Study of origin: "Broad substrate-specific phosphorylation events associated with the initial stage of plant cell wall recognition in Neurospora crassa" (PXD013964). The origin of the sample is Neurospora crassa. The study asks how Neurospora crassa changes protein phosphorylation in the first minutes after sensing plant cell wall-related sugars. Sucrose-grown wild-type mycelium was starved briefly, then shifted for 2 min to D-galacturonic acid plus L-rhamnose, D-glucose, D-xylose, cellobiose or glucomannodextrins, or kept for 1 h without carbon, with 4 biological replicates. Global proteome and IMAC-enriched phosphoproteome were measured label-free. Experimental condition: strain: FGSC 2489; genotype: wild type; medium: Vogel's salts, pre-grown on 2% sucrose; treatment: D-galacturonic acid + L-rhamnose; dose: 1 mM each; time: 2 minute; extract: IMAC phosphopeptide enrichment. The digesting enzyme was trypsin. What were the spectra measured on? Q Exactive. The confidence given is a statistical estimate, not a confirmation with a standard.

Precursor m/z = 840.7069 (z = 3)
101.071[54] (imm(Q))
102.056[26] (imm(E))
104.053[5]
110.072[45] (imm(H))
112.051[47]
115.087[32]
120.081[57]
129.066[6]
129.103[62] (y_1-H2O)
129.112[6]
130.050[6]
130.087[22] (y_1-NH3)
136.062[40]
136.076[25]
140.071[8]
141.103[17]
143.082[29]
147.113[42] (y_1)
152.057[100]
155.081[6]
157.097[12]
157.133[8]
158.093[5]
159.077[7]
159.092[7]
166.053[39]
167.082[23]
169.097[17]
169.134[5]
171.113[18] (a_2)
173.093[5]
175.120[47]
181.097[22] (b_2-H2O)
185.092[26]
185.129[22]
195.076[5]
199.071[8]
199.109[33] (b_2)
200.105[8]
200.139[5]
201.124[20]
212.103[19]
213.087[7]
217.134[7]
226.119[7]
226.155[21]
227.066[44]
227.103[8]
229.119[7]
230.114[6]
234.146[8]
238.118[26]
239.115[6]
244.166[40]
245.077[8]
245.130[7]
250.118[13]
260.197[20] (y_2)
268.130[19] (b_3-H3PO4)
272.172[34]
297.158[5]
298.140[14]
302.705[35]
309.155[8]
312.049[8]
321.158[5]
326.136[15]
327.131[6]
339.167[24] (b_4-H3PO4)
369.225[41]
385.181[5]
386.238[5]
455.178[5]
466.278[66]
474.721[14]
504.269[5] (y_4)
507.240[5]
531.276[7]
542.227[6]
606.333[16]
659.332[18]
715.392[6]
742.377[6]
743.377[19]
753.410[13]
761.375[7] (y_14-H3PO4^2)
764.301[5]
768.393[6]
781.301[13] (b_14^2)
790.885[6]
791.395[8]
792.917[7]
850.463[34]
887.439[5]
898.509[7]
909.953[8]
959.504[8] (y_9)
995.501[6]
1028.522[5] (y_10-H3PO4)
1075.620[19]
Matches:
#1 TPS(+79.97)APAPAQHNELS(+79.97)PSATVEDLK (prob. 0.45)
#2 T(+79.97)PSAPAPAQHNELS(+79.97)PSATVEDLK (prob. 0.45)
Protein match: CBM21 domain-containing protein (NCU08779, U9W3Q8) | Protein positions: 61-83 | Organism: Neurospora crassa | Precursor neutral mass: 2519.099 Da